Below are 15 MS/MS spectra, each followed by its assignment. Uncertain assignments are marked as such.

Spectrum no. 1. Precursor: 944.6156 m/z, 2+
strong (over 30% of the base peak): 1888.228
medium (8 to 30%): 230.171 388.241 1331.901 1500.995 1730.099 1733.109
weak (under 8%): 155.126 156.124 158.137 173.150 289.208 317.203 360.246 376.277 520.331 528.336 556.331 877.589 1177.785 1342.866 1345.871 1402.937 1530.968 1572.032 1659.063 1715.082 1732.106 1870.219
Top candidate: [TMT6plex]-SAPAPK[TMT6plex]K[TMT6plex]GSK[TMT6plex] as its M+1 isotope
Match probability: 0.99
Next best: none found
Measured neutral mass: 1887.217 Da (M+1 peak)
Assigned peaks: y1 (376.277), y3 (520.331), y4 (877.589), y6 (1331.901), y7 (1402.937), b1 (317.203), b2 (388.241), b4 (556.331), a1 (289.208), a2 (360.246), a4 (528.336), whole tag (230.171)

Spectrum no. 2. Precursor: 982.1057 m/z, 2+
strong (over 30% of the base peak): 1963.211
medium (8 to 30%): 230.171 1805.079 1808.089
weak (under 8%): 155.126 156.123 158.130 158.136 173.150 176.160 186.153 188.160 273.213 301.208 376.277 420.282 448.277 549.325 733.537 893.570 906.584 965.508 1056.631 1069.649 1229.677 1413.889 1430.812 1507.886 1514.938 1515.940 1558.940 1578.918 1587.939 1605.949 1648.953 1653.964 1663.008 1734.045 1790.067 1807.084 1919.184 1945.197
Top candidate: [TMT6plex]-AFTK[TMT6plex]YC[Carbamidomethyl]K[TMT6plex]K[TMT6plex] as its M+1 isotope
Match probability: 0.90
Next best: none found
Protein's organism: Homo sapiens
Measured neutral mass: 1962.197 Da (M+1 peak)
Assigned peaks: y1 (376.277), y2 (733.537), y3 (893.570), y4 (1056.631), y5 (1413.889), y6 (1514.938), b1 (301.208), b2 (448.277), b3 (549.325), b4 (906.584), b5 (1069.649), b6 (1229.677), a1 (273.213), a2 (420.282), whole tag (230.171), y6 13C (1515.940)

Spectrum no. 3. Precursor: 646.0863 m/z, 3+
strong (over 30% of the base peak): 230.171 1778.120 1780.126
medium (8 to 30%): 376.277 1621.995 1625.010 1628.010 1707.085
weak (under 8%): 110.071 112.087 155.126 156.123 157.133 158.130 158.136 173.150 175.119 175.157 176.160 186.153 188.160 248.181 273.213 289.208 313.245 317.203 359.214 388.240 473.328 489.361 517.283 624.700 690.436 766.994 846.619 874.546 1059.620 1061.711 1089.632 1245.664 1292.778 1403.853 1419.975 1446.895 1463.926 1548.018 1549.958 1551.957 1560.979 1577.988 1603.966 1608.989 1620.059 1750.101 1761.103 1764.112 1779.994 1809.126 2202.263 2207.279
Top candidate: [TMT6plex]-SAEK[TMT6plex]SQK[TMT6plex]LK[TMT6plex] as its M+1 isotope
Match probability: 0.90
Next best: none found
Protein's organism: Homo sapiens
Measured neutral mass: 1935.237 Da (M+1 peak)
Assigned peaks: y1 (376.277), y2 (489.361), y3 (846.619), y5 (1061.711), y7 (1548.018), b1 (317.203), b2 (388.240), b3 (517.283), b4 (874.546), b6 (1089.632), b7 (1446.895), a1 (289.208), whole tag (230.171)

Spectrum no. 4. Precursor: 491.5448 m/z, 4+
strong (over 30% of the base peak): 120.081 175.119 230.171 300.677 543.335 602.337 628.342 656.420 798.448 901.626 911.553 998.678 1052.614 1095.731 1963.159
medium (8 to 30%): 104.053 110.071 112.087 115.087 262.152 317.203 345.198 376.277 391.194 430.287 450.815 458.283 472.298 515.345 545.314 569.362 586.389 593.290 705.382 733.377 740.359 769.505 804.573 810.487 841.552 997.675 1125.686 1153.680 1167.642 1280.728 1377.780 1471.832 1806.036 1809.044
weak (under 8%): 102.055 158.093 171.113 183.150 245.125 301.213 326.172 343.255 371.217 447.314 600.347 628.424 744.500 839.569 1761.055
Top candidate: [TMT6plex]-SLRPLDIEFMK[TMT6plex]R
Match probability: 0.99
Next best: none found
Protein's organism: Homo sapiens
Measured neutral mass: 1962.150 Da
Termini: one end was not made by the enzyme
Assigned peaks: y1 (175.119), y4 (810.487), y6 (1052.614), y7 (1167.642), y8 (1280.728), y9 (1377.780), y9⁴⁺ (345.198), b1 (317.203), b2 (430.287), b3 (586.389), b6 (911.553), b8 (1153.680), y1-NH3 (158.093), b3-NH3 (569.362), a8 (1125.686), precursor (1963.159), internal-PLD (326.172), imm E (102.055), imm M (104.053), imm R-NH3 (112.087), imm F (120.081), whole tag (230.171)

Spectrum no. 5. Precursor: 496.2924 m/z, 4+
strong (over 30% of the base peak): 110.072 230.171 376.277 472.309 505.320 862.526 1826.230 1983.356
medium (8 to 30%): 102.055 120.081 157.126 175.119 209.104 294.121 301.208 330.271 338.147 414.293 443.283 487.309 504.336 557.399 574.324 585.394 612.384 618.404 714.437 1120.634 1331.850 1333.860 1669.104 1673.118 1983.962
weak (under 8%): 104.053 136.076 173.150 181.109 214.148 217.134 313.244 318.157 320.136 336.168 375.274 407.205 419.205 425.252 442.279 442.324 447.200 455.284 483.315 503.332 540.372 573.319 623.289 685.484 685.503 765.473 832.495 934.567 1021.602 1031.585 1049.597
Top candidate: K[TMT6plex]NIEPTHAPFIEK[TMT6plex]
Match probability: 0.85
Next best: [TMT6plex]-KNIEPTHAPFIEK[TMT6plex], probability 0.15
Same sequence; the site is what is uncertain.
Protein's organism: Homo sapiens
Measured neutral mass: 1981.140 Da
Assigned peaks for the leading candidate: y1 (376.277), y2 (505.320), y3 (618.404), y4 (765.473), y5 (862.526), b2 (472.309), b3 (585.394), b4 (714.437), b7 (1049.597), b8 (1120.634), y2-H2O (487.309), b2-NH3 (455.284), b7-H2O (1031.585), a1 (330.271), a3 (557.399), a7 (1021.602), internal-HA-CO (181.109), internal-HA (209.104), internal-PTH-H2O (318.157), internal-PTH (336.168), internal-PTHA (407.205), imm E (102.055), imm H (110.072), imm F (120.081), whole tag (230.171)

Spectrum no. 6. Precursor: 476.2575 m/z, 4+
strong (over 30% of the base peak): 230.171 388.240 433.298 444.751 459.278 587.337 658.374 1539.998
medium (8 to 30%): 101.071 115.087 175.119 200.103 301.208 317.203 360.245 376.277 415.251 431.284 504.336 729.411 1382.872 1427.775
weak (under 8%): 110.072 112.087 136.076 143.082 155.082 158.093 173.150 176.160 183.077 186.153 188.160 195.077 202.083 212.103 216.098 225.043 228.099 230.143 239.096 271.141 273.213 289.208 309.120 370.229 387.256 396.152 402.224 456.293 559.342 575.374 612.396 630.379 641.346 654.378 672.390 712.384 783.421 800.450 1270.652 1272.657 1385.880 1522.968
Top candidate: [TMT6plex]-SAAQAAAQTNSN[Ammonia-loss]AAGK[TMT6plex]
Match probability: 0.65
Next best: [TMT6plex]-SAAQAAAQTN[Ammonia-loss]SNAAGK[TMT6plex], probability 0.05
Same sequence; the site is what is uncertain.
Measured neutral mass: 1901.001 Da
Assigned peaks for the leading candidate: y1 (376.277), y2 (433.298), y3 (504.336), y4 (575.374), y5 (672.390), b1 (317.203), b2 (388.240), b3 (459.278), b4 (587.337), b5 (658.374), b6 (729.411), b7 (800.450), b2-H2O (370.229), b5-NH3 (641.346), b6-NH3 (712.384), b7-NH3 (783.421), a1 (289.208), a2 (360.245), a3 (431.284), a4 (559.342), a5 (630.379), internal-AA-CO (115.087), internal-AA (143.082), internal-AQ (200.103), internal-NS (202.083), internal-TN (216.098), internal-AAQ (271.141), imm Q (101.071), whole tag (230.171)

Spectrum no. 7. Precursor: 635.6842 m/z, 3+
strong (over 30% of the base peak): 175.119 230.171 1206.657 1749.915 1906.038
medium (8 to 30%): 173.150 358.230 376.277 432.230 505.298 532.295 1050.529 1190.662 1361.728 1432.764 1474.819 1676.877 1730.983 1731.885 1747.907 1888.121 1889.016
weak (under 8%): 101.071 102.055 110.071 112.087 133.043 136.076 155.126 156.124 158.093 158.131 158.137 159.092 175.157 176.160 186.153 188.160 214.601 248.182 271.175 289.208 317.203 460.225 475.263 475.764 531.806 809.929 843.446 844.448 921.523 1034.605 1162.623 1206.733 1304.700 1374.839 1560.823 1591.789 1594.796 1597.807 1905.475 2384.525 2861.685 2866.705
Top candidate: [TMT6plex]-SDC[Carbamidomethyl]K[TMT6plex]IQNGAQGIR
Match probability: 0.99
Next best: none found
Protein's organism: Homo sapiens
Measured neutral mass: 1904.031 Da
Termini: one end was not made by the enzyme
Assigned peaks: y1 (175.119), y8 (843.446), b1 (317.203), b2 (432.230), b4²⁺ (475.263), b5²⁺ (531.806), b6 (1190.662), b7 (1304.700), b8 (1361.728), b9 (1432.764), b10 (1560.823), y1-NH3 (158.093), y2-NH3 (271.175), a1 (289.208), imm Q (101.071), imm R-NH3 (112.087), imm C(cam) (133.043), whole tag (230.171), b4²⁺ 13C (475.764)

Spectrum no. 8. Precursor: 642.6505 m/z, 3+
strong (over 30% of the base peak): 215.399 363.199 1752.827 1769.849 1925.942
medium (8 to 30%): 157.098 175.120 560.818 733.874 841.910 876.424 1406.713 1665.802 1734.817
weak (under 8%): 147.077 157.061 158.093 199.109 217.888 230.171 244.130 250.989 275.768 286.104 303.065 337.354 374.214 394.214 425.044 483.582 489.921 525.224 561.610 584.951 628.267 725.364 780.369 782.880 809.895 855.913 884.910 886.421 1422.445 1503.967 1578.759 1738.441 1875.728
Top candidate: GVSSESSGDREK[TMT6plex]DSTR
Match probability: 0.85
Next best: none found
Protein's organism: Homo sapiens
Measured neutral mass: 1924.930 Da
Assigned peaks: y1 (175.120), y3 (363.199), y7²⁺ (560.818), y11²⁺ (733.874), y13²⁺ (841.910), y13³⁺ (561.610), y14 (1769.849), b2 (157.098), b3 (244.130), b15²⁺ (876.424), y1-NH3 (158.093), y11-NH3²⁺ (725.364), y12-NH3 (1578.759), y13-NH3 (1665.802), y14-NH3 (1752.827), b15-NH3 (1734.817), precursor (1925.942), whole tag (230.171)

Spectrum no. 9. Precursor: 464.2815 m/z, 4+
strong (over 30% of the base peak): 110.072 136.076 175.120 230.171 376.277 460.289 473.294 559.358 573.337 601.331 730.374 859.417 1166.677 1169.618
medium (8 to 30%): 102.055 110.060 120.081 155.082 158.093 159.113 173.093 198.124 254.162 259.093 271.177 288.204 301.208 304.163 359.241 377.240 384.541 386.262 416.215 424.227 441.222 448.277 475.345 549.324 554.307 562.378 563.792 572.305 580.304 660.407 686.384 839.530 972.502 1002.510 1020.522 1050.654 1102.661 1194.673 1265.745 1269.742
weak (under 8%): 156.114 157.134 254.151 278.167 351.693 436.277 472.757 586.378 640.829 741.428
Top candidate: DK[TMT6plex]LPRPPC[Carbamidomethyl]VSVK[TMT6plex]
Match probability: 0.99
Next best: none found
Protein's organism: Homo sapiens
Measured neutral mass: 1853.097 Da
Assigned peaks: y1 (376.277), y2 (475.345), y3 (562.378), b2 (473.294), b3 (586.378), b5 (839.530), whole tag (230.171)

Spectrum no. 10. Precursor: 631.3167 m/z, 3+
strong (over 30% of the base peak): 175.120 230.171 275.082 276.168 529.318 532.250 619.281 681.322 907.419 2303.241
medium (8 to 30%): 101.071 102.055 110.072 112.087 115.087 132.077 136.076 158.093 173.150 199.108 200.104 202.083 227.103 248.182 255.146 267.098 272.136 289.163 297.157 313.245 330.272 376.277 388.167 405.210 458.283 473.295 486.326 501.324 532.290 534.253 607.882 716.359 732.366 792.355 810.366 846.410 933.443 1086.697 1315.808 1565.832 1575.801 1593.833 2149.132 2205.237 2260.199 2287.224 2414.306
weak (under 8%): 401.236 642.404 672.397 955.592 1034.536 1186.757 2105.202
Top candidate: VDK[TMT6plex]GAGNNPEFEETR
Match probability: 0.99
Next best: none found
Protein's organism: Homo sapiens
Measured neutral mass: 1890.928 Da
Assigned peaks: y1 (175.120), y2 (276.168), y3 (405.210), y4 (534.253), y5 (681.322), y6 (810.366), y7 (907.419), y1-NH3 (158.093), y6-H2O (792.355), internal-K[TMT6plex]GA (486.326), imm E (102.055), imm R-NH3 (112.087), whole tag (230.171)

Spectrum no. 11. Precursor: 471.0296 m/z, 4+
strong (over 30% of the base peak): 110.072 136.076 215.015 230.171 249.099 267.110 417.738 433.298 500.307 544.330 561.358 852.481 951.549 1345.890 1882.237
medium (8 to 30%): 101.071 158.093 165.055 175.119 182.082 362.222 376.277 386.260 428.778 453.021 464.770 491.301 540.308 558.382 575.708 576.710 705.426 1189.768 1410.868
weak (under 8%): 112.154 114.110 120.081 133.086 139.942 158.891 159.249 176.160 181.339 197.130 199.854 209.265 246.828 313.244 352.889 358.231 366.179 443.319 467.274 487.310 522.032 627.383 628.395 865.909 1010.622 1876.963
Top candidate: EHVK[TMT6plex]EVQQLQGK[TMT6plex]
Match probability: 0.99
Next best: none found
Protein's organism: Homo sapiens
Measured neutral mass: 1880.089 Da
Assigned peaks: y1 (376.277), y2 (433.298), y3 (561.358), b2 (267.110), b3 (366.179), b4²⁺ (362.222), b5 (852.481), b6 (951.549), b7²⁺ (540.308), y3-NH3 (544.330), b2-H2O (249.099), b4-H2O (705.426), b5-H2O²⁺ (417.738), b6-H2O²⁺ (467.274), imm Q (101.071), imm H (110.072), whole tag (230.171)

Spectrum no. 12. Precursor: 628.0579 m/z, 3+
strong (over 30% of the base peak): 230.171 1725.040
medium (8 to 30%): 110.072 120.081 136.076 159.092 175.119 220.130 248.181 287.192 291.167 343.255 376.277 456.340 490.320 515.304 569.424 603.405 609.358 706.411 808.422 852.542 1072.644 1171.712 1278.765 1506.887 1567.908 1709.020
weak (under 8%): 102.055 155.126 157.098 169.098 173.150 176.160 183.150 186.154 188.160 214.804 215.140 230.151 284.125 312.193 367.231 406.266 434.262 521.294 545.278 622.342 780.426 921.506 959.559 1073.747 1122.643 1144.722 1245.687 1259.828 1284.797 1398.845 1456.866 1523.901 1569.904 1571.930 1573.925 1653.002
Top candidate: [TMT6plex]-GFSTWLK[TMT6plex]LNK[TMT6plex] as its M+1 isotope
Match probability: 0.99
Next best: none found
Protein's organism: Homo sapiens
Measured neutral mass: 1881.152 Da (M+1 peak)
Assigned peaks: y1 (376.277), y2 (490.320), y3 (603.405), y5 (1073.747), y6 (1259.828), b1 (287.192), b2 (434.262), b3 (521.294), b4 (622.342), b5 (808.422), b6 (921.506), b7 (1278.765), a2 (406.266), a5 (780.426), imm F (120.081), imm W (159.092), whole tag (230.171)

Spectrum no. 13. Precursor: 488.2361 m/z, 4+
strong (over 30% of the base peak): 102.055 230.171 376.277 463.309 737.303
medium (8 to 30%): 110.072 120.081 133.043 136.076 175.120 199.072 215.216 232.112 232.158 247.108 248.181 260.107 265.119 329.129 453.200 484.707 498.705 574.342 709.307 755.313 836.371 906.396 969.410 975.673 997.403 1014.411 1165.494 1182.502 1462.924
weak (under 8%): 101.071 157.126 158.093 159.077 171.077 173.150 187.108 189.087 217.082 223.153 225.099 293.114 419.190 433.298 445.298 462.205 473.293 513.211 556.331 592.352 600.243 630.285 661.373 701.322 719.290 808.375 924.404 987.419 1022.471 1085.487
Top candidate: EYTHSHVC[Carbamidomethyl]VSASESK[TMT6plex]
Match probability: 0.90
Next best: none found
Protein's organism: Homo sapiens
Measured neutral mass: 1948.915 Da
Assigned peaks: y1 (376.277), y2 (463.309), y2²⁺ (232.158), y3 (592.352), b2 (293.114), b6 (755.313), b8 (1014.411), y2-H2O (445.298), y2-H2O²⁺ (223.153), y3-H2O (574.342), y4-H2O (661.373), b4-H2O (513.211), b5-H2O (600.243), b6-H2O (737.303), b7-H2O (836.371), b8-H2O²⁺ (498.705), b10-H2O (1182.502), a1 (102.055), a2 (265.119), internal-SA (159.077), internal-VS (187.108), internal-SE-CO (189.087), internal-SE-H2O (199.072), internal-SE (217.082), internal-HS (225.099), internal-VC[Carbamidomethyl]-CO (232.112), internal-VC[Carbamidomethyl] (260.107), imm H (110.072), imm C(cam) (133.043), imm Y (136.076), whole tag (230.171)

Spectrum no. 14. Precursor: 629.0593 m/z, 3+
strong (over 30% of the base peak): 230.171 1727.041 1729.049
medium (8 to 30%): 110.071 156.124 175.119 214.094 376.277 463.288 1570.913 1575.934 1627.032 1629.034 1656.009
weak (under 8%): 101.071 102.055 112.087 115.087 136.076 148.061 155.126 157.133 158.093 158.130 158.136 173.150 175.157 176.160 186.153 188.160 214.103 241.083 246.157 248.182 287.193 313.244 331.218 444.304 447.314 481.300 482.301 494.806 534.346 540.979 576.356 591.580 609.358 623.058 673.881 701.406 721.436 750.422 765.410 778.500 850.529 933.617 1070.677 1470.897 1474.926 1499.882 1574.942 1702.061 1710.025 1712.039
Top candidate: [TMT6plex]-TIEQIHK[TMT6plex]EAK[TMT6plex] as its M+1 isotope
Match probability: 0.90
Next best: none found
Protein's organism: Homo sapiens
Measured neutral mass: 1884.156 Da (M+1 peak)
Assigned peaks: y1 (376.277), y2 (447.314), y3 (576.356), y4 (933.617), y5 (1070.677), b1 (331.218), b2 (444.304), b4 (701.406), imm Q (101.071), imm E (102.055), imm H (110.071), whole tag (230.171)

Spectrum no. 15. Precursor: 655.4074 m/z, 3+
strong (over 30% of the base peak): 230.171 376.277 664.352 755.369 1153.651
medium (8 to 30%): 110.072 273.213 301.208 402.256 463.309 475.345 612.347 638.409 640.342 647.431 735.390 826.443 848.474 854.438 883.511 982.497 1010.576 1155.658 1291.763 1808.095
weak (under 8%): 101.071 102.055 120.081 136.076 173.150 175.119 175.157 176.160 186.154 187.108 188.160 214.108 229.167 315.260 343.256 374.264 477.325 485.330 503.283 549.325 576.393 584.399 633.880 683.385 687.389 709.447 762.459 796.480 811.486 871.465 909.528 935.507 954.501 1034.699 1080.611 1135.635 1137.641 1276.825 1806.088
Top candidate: [TMT6plex]-LTQDEIISK[TMT6plex]TK[TMT6plex] as its M+1 isotope
Match probability: 0.70
Next best: none found
Measured neutral mass: 1963.200 Da (M+1 peak)
Assigned peaks: y1 (376.277), y2 (477.325), y5 (1034.699), y7 (1276.825), b1 (343.256), b4 (687.389), a1 (315.260), imm Q (101.071), imm E (102.055), whole tag (230.171)

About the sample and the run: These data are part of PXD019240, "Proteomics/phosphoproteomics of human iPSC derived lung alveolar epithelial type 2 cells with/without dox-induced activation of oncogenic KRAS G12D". The sample was prepared from Homo sapiens. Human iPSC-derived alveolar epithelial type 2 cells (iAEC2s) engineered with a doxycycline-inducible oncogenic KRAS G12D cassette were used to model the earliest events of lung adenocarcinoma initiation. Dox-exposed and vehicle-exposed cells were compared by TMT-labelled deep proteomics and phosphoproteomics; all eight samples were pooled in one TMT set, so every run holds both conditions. Protease used: trypsin. MS used: Q Exactive HF-X. Note that fragments of known charge are reported as if singly charged.